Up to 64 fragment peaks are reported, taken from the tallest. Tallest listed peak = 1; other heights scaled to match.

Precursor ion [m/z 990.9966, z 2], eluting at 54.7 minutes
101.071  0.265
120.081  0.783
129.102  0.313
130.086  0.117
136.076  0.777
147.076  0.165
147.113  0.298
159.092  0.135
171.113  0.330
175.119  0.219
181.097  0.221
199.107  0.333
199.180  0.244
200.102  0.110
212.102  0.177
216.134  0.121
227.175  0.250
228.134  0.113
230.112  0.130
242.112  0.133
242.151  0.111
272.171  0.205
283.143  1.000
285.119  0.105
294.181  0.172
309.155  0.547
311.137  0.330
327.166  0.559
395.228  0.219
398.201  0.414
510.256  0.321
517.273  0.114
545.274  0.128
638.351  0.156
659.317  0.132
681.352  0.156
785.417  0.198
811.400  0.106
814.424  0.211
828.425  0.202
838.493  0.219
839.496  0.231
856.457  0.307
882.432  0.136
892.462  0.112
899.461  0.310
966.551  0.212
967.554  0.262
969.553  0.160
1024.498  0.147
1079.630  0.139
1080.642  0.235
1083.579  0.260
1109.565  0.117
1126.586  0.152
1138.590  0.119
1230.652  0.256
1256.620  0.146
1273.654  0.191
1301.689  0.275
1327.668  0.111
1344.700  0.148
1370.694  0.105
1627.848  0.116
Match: unidentified
Measured neutral mass: 1979.979 Da

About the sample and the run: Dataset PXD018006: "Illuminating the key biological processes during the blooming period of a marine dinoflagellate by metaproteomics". The material is from Prorocentrum donghaiense. The proteins had been digested by trypsin. The peptide ions were fragmented by HCD; the mass spectrometer was Q Exactive HF.